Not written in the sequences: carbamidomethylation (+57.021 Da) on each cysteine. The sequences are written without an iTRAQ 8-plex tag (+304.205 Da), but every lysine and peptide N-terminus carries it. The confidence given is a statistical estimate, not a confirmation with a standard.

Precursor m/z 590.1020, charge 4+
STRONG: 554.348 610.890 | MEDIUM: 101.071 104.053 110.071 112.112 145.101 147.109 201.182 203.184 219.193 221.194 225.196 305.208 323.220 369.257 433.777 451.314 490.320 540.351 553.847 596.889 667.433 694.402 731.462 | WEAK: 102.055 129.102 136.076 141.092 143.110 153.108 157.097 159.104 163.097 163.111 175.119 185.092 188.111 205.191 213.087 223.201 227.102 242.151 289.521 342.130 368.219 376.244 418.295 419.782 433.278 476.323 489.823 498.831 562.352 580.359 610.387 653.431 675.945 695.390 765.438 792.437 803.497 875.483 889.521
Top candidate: KEIQLLQMANEK (near certain)
PTMs: only the fixed ones
Theoretical neutral mass: 2356.3916 Da
Protein's organism: Capra hircus
Precursor neutral mass: 2356.379 Da
Residues whose order the peaks leave open: none
Ions assigned: 554.348 b4++, 610.890 b5++, 433.777 b2++, 451.314 y1, 490.320 b3++, 667.433 b6++, 104.053 imm M, 101.071 imm Q, 731.462 b7++, 369.257 b1++, 694.402 y3, 580.359 y2, 562.352 y2-H2O, 102.055 imm E, 242.151 internal-IQ, 765.438 y4, 889.521 b10++

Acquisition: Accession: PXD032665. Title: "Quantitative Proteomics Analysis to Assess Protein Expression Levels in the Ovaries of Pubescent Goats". The sample was sourced from Capra hircus. Recorded for this sample: strain: Anhui white goat; material: ovary; itraq mix: prepubertal and pubertal ovaries. Proteins were cut into peptides with trypsin. For these measurements the instrument was Q Exactive HF.